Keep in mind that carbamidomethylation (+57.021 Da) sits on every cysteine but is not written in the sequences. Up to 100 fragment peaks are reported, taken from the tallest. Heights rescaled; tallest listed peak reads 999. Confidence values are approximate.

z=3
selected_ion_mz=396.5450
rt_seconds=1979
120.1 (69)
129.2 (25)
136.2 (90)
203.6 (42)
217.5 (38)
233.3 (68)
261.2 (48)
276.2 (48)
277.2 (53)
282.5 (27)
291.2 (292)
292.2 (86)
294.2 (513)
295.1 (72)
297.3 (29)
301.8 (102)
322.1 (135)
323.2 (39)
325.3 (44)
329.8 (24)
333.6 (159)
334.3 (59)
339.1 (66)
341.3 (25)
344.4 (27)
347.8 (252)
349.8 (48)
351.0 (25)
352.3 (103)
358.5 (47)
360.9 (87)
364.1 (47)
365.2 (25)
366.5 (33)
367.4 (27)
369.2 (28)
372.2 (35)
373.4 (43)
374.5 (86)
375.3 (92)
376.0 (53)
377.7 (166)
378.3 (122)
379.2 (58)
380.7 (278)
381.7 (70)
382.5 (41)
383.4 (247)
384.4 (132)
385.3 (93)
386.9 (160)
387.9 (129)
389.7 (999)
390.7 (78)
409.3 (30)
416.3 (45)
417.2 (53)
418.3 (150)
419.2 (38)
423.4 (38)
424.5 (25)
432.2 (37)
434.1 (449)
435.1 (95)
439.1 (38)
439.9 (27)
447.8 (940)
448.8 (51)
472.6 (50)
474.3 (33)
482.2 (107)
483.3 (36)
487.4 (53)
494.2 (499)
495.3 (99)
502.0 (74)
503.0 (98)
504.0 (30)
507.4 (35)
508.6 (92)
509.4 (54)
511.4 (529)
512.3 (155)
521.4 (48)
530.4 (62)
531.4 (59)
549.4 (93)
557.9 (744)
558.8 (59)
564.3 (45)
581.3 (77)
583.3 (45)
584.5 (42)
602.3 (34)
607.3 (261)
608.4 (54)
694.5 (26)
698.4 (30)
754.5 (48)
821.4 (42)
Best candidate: KMSSM(+15.99)SLLFK [80%]; or something else [20%]
Annotated peaks: y2 = 294.2, y5 = 607.3, y6 = 754.5, y6 2+ = 377.7, b4 = 434.1, b5 = 581.3, b5 2+ = 291.2, b8 2+ = 447.8, F immonium = 120.1, b4 13C = 435.1, y5 13C = 608.4

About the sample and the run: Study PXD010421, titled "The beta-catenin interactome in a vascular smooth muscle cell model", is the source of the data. The sample was prepared from Rattus norvegicus. Experimental condition: strain: A10 (ATCC CRL-1476); material: aortic vascular smooth muscle cells; medium: high glucose DMEM with 10% fetal bovine serum; treatment: anti-beta-catenin antibody pull-down; extract: immunoprecipitate eluate. Digestion protease: trypsin. Fragment spectra were generated by CID and measured on LTQ Orbitrap Elite. MS2 resolution: low (0.5 m/z tolerance).